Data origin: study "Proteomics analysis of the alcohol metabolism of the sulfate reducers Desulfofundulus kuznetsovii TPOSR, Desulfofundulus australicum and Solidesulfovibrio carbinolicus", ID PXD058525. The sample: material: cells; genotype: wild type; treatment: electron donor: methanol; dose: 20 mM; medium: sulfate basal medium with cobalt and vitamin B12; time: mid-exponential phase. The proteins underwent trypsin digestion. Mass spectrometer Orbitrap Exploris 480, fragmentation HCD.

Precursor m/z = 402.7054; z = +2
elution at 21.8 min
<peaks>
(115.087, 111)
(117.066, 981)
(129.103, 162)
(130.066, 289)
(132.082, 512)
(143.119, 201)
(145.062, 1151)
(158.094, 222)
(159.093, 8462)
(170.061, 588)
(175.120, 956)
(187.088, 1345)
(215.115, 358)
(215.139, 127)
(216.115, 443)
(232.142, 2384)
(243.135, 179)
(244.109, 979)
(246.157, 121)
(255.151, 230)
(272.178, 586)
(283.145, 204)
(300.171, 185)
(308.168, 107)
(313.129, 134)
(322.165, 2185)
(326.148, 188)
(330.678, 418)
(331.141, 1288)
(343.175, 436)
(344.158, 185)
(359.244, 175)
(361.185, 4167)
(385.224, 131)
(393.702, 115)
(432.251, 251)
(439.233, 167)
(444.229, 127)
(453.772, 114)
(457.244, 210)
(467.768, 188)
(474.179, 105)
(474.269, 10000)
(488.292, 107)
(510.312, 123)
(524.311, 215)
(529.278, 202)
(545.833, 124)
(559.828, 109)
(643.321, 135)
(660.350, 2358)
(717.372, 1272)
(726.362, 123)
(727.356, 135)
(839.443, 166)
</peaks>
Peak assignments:
175.120	y1+
232.142	y2+
361.185	y3+
474.269	y4+
660.350	y5+
330.678	y5++
717.372	y6+
145.062	b2+
331.141	b3+
444.229	b4+
158.094	y1-NH3+
215.115	y2-NH3+
343.175	y3-H2O+
344.158	y3-NH3+
457.244	y4-NH3+
643.321	y5-NH3+
322.165	y5-NH3++
313.129	b3-H2O+
117.066	a2+
393.702	p-H2O++
215.139	int(LE-CO)
216.115	int(GW-CO)
243.135	int(LE)
244.109	int(GW)
272.178	int(WL-CO)
300.171	int(WL)
159.093	immonium W
Peptide call: SGWLEGR, 99%
Modified residues: none
Monoisotopic mass: 803.3926 Da
Precursor error: +4.5 ppm
Bond coverage: 6 of 6
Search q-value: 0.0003
Source protein: tRNA (N6-threonylcarbamoyladenosine(37)-N6)-methyltransferase TrmO (tsaA, A0A4P6HP69)
Residues: 144-150
Precursor neutral mass: 803.396 Da